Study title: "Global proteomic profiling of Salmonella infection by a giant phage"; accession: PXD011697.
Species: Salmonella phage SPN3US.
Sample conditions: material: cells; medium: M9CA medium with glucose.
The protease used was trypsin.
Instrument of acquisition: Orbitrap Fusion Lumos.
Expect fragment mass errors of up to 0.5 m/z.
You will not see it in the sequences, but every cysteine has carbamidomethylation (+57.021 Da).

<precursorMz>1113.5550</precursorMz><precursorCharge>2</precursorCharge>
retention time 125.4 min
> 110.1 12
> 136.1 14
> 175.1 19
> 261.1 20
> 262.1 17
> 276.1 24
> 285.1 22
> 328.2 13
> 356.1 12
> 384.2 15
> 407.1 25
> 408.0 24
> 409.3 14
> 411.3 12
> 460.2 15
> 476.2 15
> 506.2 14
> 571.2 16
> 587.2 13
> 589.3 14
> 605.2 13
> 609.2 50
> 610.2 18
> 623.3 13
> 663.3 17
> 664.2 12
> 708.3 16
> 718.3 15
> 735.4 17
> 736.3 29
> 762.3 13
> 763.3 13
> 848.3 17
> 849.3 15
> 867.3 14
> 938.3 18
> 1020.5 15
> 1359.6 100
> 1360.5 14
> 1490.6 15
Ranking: {"MEFSAGLMPLETALTQMLSR": "99%"}
Mods: none
Elemental formula: C96H160N24O30S3
Precursor mass error: +2.7 ppm
Backbone bonds with an ion: 10 of 19
Neutral mass: 2225.095 Da
Interpreted peaks:
ion	m/z
y1 +R	175.1
y2 +S	262.1
y4 +ML	506.2
y6 +TQ	735.4
y7 +L	848.3
y9 +TA	1020.5
y12 +PLE	1359.6
y13 +M	1490.6
b2 +ME	261.1
b6	623.3
b7 +L	736.3
b8 +M	867.3
b6-18	605.2
a7	708.3
b7-18 or y6-17	718.3
y12 M+1	1360.5